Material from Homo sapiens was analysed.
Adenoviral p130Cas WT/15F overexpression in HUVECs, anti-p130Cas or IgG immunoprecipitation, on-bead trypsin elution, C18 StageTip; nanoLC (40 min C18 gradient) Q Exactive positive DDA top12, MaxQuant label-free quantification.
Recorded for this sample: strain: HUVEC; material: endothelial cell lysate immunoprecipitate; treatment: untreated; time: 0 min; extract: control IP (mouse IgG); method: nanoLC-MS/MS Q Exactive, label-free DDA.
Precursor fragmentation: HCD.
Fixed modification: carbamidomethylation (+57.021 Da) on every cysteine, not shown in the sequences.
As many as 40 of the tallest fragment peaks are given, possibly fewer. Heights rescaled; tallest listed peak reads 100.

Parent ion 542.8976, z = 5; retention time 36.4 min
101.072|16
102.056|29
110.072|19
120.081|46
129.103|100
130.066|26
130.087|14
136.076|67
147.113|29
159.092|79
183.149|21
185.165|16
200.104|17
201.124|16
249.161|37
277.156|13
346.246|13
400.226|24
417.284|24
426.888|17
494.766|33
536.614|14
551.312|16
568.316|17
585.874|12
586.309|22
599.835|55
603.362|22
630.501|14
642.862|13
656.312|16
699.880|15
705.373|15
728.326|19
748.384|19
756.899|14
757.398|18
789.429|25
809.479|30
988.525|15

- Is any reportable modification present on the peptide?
  No, none to report.

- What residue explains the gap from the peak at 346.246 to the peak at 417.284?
  Spacing 71.038 -> alanine (A), residue mass 71.037.

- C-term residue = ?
  Lysine (K).

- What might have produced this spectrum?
  KYLYVDKNFINNPLAQADWAAKK
ID confidence: 99%

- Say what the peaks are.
  101.072 immonium Q; 120.081 immonium F; 129.103 y1-H2O; 130.087 y1-NH3; 136.076 immonium Y; 147.113 y1; 159.092 immonium W; 200.104 internal AQ; 249.161 internal YL-CO; 277.156 internal YL; 346.246 y3; 400.226 y11(3+); 417.284 y4; 494.766 y9(2+); 551.312 y10(2+); 568.316 b4; 586.309 b9(2+); 599.835 y11(2+); 603.362 y5; 642.862 b10(2+); 699.880 b11(2+); 748.384 b12-NH3(2+); 756.899 b12(2+); 757.398 b12(2+) 13C; 789.429 y7; 988.525 y9

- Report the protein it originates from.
  Myosin-9 (MYH9, P35579), residues 8 to 30.

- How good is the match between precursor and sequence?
  A theoretical m/z of 542.8929 puts the error at +8.7 ppm.